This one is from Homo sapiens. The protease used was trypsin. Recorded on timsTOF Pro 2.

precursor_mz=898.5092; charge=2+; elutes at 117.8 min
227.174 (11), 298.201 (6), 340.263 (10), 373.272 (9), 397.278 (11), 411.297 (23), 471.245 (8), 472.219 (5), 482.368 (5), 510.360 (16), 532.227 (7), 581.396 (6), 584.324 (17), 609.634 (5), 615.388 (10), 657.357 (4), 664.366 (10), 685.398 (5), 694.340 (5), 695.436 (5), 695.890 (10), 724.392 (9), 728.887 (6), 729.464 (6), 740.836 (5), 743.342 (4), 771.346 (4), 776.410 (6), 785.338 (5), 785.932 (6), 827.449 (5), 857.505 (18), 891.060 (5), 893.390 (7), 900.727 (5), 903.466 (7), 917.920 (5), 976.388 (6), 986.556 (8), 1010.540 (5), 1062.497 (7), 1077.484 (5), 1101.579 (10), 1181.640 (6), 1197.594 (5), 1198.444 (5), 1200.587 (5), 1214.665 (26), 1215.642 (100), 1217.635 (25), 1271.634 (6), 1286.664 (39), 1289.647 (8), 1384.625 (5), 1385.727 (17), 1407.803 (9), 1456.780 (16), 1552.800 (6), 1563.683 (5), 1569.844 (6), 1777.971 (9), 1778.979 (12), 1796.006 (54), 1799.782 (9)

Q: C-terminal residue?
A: That is lysine (K).

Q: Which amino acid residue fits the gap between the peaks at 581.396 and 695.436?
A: The gap comes to 114.040. The residue that fits is asparagine (N), residue mass 114.043.

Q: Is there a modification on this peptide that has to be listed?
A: The answer is no.

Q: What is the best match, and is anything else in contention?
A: ILLAVANDEELNQLLK
Estimated probability: 99%

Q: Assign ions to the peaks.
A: 1215.642 (y10+) | 1796.006 (prec+) | 1286.664 (y11+) | 411.297 (b4+) | 857.505 (y7+) | 1385.727 (y12+) | 1456.780 (y13+) | 510.360 (b5+) | 397.278 (internal LLAV) | 227.174 (b2+) | 1101.579 (y9+) | 340.263 (b3+) | 615.388 (y5+) | 986.556 (y8+) | 728.887 (y13++) | 581.396 (b6+) | 1181.640 (b11+) | 776.410 (y14-H2O++) | 1569.844 (y14+) | 1552.800 (y14-NH3+) | 695.436 (b7+) | 482.368 (a5+) | 1197.594 (y10-H2O+)

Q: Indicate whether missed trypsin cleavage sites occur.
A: Missed cleavages: none.